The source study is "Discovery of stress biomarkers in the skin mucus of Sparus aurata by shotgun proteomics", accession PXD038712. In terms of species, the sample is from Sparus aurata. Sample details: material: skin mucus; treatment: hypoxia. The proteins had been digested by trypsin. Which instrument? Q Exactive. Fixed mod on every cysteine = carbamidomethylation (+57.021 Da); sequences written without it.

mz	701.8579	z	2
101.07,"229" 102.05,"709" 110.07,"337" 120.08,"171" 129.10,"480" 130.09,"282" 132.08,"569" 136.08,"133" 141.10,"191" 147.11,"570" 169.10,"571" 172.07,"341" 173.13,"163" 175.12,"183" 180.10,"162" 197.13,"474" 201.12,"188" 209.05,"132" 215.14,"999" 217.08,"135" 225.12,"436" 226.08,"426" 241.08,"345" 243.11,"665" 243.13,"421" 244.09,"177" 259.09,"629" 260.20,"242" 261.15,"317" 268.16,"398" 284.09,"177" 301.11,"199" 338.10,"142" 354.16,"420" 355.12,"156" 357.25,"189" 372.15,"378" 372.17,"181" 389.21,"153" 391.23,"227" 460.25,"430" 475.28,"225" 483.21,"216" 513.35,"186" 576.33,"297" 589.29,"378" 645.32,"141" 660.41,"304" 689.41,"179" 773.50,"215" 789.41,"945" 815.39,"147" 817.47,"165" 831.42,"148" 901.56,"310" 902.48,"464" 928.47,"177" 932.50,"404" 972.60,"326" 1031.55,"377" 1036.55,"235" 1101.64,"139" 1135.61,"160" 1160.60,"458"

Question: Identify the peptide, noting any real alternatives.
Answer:
  NQEVDQLTSQLK: good

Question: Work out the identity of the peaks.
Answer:
  101.07 imm. Q
  102.05 imm. E
  129.10 y1-H2O
  130.09 y1-NH3
  147.11 y1
  226.08 b2-NH3
  243.11 b2
  260.20 y2
  355.12 b3-NH3
  372.15 b3
  475.28 y4
  576.33 y5
  689.41 y6
  817.47 y7
  932.50 y8

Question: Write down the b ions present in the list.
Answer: b2 and b3.